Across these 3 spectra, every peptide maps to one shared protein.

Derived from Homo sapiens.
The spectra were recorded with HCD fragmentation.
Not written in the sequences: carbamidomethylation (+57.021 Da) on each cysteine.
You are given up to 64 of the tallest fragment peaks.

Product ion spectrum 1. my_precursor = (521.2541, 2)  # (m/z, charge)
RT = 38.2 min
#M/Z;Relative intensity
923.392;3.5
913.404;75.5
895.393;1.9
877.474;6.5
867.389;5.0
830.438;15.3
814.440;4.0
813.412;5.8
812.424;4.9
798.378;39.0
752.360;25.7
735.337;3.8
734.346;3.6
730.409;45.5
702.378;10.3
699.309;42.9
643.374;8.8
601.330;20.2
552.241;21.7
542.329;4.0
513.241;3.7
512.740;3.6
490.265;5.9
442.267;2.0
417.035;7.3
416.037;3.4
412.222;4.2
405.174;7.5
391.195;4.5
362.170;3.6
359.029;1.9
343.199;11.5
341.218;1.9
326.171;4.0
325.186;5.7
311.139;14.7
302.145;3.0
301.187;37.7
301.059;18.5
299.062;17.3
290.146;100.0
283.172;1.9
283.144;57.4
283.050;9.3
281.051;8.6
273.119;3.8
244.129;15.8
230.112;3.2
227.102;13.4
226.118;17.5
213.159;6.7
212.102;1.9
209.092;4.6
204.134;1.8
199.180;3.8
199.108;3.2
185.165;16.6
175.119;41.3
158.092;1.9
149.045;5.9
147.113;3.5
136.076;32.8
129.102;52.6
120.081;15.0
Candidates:
  KDVFFDDR [99%]
Marked peaks: 175.119 y(1), 290.146 y(2), 405.174 y(3), 552.241 y(4), 699.309 y(5), 798.378 y(6), 913.404 y(7), 244.129 b(2), 343.199 b(3), 490.265 b(4), 752.360 b(6), 867.389 b(7), 158.092 y(1)-NH3, 273.119 y(2)-NH3, 895.393 y(7)-H2O, 226.118 b(2)-H2O, 227.102 b(2)-NH3, 325.186 b(3)-H2O, 326.171 b(3)-NH3, 734.346 b(6)-H2O, 735.337 b(6)-NH3, 512.740 precursor-NH3 2+, 362.170 internal DVF, 120.081 F immonium, 513.241 precursor-NH3 2+ M+1

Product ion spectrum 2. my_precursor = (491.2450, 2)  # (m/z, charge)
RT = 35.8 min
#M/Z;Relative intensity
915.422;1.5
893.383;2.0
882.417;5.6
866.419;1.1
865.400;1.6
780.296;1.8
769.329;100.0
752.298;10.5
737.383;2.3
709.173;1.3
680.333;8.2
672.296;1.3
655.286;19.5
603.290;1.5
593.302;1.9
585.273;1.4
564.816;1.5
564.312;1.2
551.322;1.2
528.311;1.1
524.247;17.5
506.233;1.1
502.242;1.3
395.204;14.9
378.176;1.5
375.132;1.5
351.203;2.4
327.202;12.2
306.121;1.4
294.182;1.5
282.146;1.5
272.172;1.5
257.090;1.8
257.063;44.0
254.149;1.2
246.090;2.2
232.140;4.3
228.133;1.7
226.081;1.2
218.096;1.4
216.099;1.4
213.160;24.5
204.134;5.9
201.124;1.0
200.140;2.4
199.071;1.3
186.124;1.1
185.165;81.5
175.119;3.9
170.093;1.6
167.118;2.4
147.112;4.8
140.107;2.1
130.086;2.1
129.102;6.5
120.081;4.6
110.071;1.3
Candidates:
  VINMEYGR [99%]
Marked peaks: 175.119 y(1), 232.140 y(2), 395.204 y(3), 524.247 y(4), 655.286 y(5), 769.329 y(6), 882.417 y(7), 213.160 b(2), 327.202 b(3), 378.176 y(3)-NH3, 506.233 y(4)-H2O, 752.298 y(6)-NH3, 185.165 a(2), 200.140 internal IN-CO, 218.096 internal NM-CO, 228.133 internal IN, 246.090 internal NM, 375.132 internal NME

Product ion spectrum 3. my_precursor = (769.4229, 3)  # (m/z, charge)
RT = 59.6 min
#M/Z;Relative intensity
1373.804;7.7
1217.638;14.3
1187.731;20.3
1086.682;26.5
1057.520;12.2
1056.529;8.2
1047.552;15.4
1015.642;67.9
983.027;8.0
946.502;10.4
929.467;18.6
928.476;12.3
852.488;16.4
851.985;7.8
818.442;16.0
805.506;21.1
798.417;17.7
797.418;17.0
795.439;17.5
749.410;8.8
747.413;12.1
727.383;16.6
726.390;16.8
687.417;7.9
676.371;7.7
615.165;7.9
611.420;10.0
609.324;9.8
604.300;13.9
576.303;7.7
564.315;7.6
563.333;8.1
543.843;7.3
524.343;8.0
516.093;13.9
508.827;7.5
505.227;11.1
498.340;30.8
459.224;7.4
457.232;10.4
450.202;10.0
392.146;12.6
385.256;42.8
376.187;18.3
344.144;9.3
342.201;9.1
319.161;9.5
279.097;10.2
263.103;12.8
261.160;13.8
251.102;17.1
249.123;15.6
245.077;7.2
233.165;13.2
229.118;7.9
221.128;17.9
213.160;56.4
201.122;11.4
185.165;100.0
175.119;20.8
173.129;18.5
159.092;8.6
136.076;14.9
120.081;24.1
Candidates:
  IVEDFLTDWTAPIGHILPLR [99%]
Marked peaks: 175.119 y(1), 385.256 y(3), 498.340 y(4), 611.420 y(5), 805.506 y(7), 1015.642 y(9), 1086.682 y(10), 543.843 y(10) 2+, 1187.731 y(11), 1373.804 y(12), 687.417 y(12) 2+, 795.439 y(14) 2+, 851.985 y(15) 2+, 983.027 y(17) 2+, 1047.552 y(18) 2+, 213.160 b(2), 342.201 b(3), 457.232 b(4), 604.300 b(5), 818.442 b(7), 185.165 a(2), 576.303 a(5), 201.122 internal VE-CO, 229.118 internal VE, 233.165 internal FL-CO, 245.077 internal ED, 261.160 internal FL, 263.103 internal DF, 344.144 internal VED, 376.187 internal DFL, 392.146 internal EDF, 505.227 internal EDFL, 120.081 F immonium, 159.092 W immonium

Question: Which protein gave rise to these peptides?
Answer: FAD-dependent oxidoreductase domain-containing protein 2 (FOXRED2, Q8IWF2).

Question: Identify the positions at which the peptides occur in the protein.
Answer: VINMEYGR (494-501), KDVFFDDR (508-515), IVEDFLTDWTAPIGHILPLR (563-582).

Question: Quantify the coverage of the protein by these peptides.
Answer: 36 of 684 residues (5%).